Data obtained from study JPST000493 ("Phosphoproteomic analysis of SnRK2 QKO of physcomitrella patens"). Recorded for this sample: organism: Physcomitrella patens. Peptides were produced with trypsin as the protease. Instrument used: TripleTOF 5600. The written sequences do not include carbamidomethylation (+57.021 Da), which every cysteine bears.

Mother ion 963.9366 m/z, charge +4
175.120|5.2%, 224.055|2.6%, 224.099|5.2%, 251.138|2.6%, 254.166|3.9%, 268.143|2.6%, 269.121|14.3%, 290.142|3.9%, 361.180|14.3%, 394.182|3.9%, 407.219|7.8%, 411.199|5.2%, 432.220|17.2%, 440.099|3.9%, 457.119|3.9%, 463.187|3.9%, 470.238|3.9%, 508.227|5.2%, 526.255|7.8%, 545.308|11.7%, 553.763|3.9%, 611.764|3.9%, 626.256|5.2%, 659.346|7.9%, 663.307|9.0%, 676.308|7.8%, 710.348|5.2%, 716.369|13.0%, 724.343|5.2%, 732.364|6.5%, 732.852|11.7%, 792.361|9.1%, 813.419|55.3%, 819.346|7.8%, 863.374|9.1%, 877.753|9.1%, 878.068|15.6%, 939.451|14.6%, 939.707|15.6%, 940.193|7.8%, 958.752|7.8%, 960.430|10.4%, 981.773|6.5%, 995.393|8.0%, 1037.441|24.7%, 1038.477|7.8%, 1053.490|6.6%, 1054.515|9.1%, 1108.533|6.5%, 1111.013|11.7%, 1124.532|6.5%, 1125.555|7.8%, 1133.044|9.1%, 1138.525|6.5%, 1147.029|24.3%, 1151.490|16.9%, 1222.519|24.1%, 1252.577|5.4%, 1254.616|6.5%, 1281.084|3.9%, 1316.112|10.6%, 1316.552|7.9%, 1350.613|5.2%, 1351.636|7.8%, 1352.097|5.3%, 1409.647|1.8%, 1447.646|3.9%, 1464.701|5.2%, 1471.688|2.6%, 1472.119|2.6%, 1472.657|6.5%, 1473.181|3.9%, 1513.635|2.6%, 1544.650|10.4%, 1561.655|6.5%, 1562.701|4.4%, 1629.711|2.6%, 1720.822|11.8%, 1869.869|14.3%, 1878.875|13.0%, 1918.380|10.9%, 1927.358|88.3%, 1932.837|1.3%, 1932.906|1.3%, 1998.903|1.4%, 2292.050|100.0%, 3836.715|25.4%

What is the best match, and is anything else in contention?
VTSTHHEATGDDVITRPDSSNAPNGAANGS[Phospho]PGNLAADR [99%]

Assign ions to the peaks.
175.12 (y1); 290.14 (y2); 361.18 (y3); 432.22 (y4); 545.31 (y5); 659.35 (y6); 716.37 (y7); 813.42 (y8); 407.22 (y8++); 1037.44 (y10); 1151.49 (y11); 1222.52 (y12); 611.76 (y12++); 1561.66 (y16); 526.26 (b5); 792.36 (b7); 626.26 (b12++); 1350.61 (b13); 1720.82 (b16); 1932.91 (b18); 1111.01 (b21++); 2292.05 (b22); 1316.11 (b26++); 877.75 (b26+++); 1351.64 (b27++); 939.45 (b28+++); 470.24 (y10-H3PO4++); 1053.49 (y11-H3PO4); 1124.53 (y12-H3PO4); 1544.65 (y16-NH3); 732.36 (y16-H3PO4++); 1471.69 (b30-H3PO4++); 411.20 (internal PNGAA)

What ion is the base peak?
Ion: b22. m/z: 2292.050. Corresponds to the first 22 residues (VTSTHHEATGDDVITRPDSSNA), charge 1+.

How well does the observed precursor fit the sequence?
Theoretical m/z 963.9347; mass error +2.0 ppm.

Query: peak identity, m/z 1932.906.
The peak at m/z 1932.906 is the ion b18, which here means the first 18 residues (VTSTHHEATGDDVITRPD), charge 1+.

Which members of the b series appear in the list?
b5, b7, b12, b13, b16, b18, b21, b22, b26, b27 and b28.